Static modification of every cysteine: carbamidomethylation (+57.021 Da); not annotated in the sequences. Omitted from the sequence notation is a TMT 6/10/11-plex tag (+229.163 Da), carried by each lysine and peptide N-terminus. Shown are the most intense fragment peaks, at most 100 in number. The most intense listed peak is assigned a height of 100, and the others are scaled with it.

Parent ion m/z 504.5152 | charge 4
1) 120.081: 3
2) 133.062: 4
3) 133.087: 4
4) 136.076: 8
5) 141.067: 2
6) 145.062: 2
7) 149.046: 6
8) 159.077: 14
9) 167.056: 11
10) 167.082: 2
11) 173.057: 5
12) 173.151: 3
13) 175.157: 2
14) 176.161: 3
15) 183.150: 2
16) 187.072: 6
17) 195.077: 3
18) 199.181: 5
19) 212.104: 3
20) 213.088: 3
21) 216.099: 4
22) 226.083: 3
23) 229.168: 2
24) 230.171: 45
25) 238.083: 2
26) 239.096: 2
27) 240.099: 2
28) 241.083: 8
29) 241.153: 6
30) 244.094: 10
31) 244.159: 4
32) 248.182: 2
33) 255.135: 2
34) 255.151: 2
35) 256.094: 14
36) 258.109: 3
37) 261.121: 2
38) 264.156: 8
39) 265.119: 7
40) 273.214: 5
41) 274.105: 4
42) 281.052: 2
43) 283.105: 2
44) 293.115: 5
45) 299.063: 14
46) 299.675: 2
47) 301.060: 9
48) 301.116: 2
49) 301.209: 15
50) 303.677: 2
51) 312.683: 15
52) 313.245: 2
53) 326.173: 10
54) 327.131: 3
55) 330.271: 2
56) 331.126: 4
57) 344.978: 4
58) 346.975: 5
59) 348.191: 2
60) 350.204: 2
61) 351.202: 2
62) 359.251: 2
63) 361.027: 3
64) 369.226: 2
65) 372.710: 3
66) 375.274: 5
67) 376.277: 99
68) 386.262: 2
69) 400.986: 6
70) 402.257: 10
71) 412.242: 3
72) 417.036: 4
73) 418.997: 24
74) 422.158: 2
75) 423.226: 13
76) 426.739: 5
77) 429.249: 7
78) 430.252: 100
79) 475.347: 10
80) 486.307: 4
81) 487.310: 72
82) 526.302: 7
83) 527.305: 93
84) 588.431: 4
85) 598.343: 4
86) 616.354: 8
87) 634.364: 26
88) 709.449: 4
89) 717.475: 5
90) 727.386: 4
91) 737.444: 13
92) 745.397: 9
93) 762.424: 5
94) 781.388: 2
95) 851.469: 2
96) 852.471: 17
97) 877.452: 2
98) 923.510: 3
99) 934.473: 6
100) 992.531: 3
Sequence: AEPPLN[Deamidated]ASAGDQEEK (0.99)
Mods: deamidation on N6
Calculated monoisotopic mass: 2014.0261 Da
Mass error: +2.8 ppm
Explained intensity: 70%
Protein match: Hypoxia up-regulated protein 1 (Hyou1, Q9JKR6)
Residues: 926-940
Measured neutral mass: 2014.032 Da
Interpreted peaks:
AS-H2O internal	141.067
GD-CO internal	145.062
AS internal	159.077
GD internal	173.057
N[Deamidated]A internal	187.072
SAG internal	216.099
whole tag	230.171
QE-H2O internal	240.099
DQ internal	244.094
y2-H2O²⁺	244.159
N[Deamidated]AS-H2O internal	256.094
QE internal	258.109
a1	273.214
N[Deamidated]AS internal	274.105
GDQ internal	301.116
b1	301.209
PLN[Deamidated] internal	326.173
SAGD internal	331.126
y1-NH3	359.251
y4-H2O²⁺	372.710
y1	376.277
a2	402.257
b2-H2O	412.242
PPLN[Deamidated] internal	423.226
b2	430.252
y2-H2O	487.310
b3	527.305
y3-H2O	616.354
y3	634.364
a5	709.449
b5	737.444
y4-NH3	745.397
y4	762.424
b6	852.471
y5	877.452
b7	923.510
y6	934.473
b8-H2O	992.531

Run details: Organism of origin: Mus musculus. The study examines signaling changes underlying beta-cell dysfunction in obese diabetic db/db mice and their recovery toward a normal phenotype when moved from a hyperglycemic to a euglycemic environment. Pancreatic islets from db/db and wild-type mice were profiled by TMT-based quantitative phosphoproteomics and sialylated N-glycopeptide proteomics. Sample details: strain: C57BL/6J; material: pancreatic islets.